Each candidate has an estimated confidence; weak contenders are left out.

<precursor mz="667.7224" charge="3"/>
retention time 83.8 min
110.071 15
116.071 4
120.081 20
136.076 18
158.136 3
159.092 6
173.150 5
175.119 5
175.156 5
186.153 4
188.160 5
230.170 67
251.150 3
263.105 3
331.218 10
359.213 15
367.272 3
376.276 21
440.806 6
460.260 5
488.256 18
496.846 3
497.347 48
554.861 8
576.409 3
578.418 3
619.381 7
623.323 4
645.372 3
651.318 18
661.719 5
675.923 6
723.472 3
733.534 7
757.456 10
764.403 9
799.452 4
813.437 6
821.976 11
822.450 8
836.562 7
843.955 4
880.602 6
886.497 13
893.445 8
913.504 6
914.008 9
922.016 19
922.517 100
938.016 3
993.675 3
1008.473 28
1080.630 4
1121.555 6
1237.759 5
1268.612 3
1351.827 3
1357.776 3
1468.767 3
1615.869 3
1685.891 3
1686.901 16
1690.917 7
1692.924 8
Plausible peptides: {"[+229.1629]-EEYIEDLFK[+229.1629]K[+229.1629]": 0.99}
Mods: a TMT 6/10/11-plex tag on the N-terminus, a TMT 6/10/11-plex tag on K9 and a TMT 6/10/11-plex tag on K10; Formula: C85[13C]12H152N15[15N]3O26; Error: +0.7 ppm; Bond coverage: 9 of 9; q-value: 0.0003; Measured neutral mass: 2000.145 Da; Order taken from the database: none
Fragment assignments: cleaved tag (230.170), y4^2+ (497.347), b6 (1008.473), y1 (376.276), imm. F (120.081), b3 (651.318), imm. Y (136.076), b2 (488.256), b1 (359.213), y9^2+ (821.976), a1 (331.218), y8^2+ (757.456), b4 (764.403), y5^2+ (554.861), b5 (893.445), y6^2+ (619.381), y2 (733.534), y3^2+ (440.806), b9^2+ (813.437), y3 (880.602), y7^2+ (675.923), b7 (1121.555), a2 (460.260), precursor-H2O^3+ (661.719), y6 (1237.759), a3 (623.323), y2^2+ (367.272)

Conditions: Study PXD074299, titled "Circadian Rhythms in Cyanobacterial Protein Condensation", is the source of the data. The sample material stems from Synechococcus elongatus PCC 7942 = FACHB-805. Sample details: strain: PCC 7942; time: dawn; extract: insoluble pellet fraction. Cleavage enzyme: trypsin. The peptide ions were fragmented by HCD; the mass spectrometer was Orbitrap Fusion Lumos.